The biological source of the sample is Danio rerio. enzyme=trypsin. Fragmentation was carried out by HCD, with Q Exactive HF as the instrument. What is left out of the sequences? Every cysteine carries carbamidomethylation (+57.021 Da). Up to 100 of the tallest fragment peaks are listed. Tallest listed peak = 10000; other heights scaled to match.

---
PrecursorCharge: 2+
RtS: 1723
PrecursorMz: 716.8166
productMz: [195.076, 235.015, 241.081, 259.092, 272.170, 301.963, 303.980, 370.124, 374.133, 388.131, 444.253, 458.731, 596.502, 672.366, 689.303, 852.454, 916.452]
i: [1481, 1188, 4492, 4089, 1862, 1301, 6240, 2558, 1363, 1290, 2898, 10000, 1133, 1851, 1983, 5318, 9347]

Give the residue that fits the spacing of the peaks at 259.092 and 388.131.
A gap of 129.039 fits glutamate (E), residue mass 129.043.

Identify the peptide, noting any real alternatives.
EEEEPM[+15.9949]EVTAPR
Estimated probability: 0.99

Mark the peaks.
* 272.170 = y2
* 444.253 = y4
* 672.366 = y6
* 916.452 = y8
* 458.731 = y8²⁺
* 259.092 = b2
* 388.131 = b3
* 852.454 = y8-CH4SO
* 241.081 = b2-H2O
* 370.124 = b3-H2O

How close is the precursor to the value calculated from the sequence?
Theoretical m/z 716.8167; mass error -0.1 ppm.

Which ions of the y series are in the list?
y2, y4, y6 and y8.